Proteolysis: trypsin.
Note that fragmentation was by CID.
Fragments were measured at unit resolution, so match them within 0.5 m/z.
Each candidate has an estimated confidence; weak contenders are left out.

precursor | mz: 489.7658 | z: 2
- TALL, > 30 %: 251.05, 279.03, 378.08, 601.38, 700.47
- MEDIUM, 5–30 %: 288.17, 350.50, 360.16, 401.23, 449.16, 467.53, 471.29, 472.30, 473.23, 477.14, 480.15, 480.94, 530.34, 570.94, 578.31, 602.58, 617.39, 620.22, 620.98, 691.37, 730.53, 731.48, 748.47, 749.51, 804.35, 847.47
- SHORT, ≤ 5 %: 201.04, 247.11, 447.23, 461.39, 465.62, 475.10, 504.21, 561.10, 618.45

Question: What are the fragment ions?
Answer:
288.17: y2 +LR
401.23: y3 +L
530.34: y4 +E
601.38: y5 +A
700.47: y6 +V
279.03: b2 +DY
378.08: b3 +V
449.16: b4 +A
578.31: b5 +E
691.37: b6 +L
804.35: b7 +L
360.16: b3-18
251.05: a2
480.94: precursor-18^2
602.58: y5 isotope

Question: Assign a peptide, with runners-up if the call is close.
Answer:
1. DYVAELLR: high

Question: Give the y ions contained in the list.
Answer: y2, y3, y4, y5 and y6.

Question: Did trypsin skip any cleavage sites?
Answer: Zero.

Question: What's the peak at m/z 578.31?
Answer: m/z 578.31, ion b5, the first 5 residues (DYVAE), charge 1+.